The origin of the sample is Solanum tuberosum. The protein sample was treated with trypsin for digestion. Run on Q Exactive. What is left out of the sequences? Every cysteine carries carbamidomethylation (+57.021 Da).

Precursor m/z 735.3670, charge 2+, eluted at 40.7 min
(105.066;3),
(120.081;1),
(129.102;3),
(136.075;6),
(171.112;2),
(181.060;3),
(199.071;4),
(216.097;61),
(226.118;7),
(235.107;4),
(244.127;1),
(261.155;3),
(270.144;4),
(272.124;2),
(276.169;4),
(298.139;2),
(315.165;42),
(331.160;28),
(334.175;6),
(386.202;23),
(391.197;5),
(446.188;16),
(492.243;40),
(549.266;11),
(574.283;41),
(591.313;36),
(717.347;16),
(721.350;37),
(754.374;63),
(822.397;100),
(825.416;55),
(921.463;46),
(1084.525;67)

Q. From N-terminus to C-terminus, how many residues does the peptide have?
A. A total of 13 residues.

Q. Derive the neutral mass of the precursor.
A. Take the m/z, subtract 1.00728, multiply what remains by 2, and you get 1468.719 Da.

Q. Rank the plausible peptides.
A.
- SQVAYVTFKDPQS (confident, 99%)

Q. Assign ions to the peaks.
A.
- 331.160: y3+
- 446.188: y4+
- 574.283: y5+
- 721.350: y6+
- 822.397: y7+
- 921.463: y8+
- 1084.525: y9+
- 216.097: b2+
- 315.165: b3+
- 386.202: b4+
- 549.266: b5+
- 199.071: b2-NH3+
- 298.139: b3-NH3+
- 171.112: internal VA
- 226.118: internal PQ
- 235.107: internal AY
- 244.127: internal KD
- 276.169: internal FK
- 334.175: internal VAY
- 391.197: internal FKD
- 492.243: internal TFKD
- 120.081: imm(F)
- 136.075: imm(Y)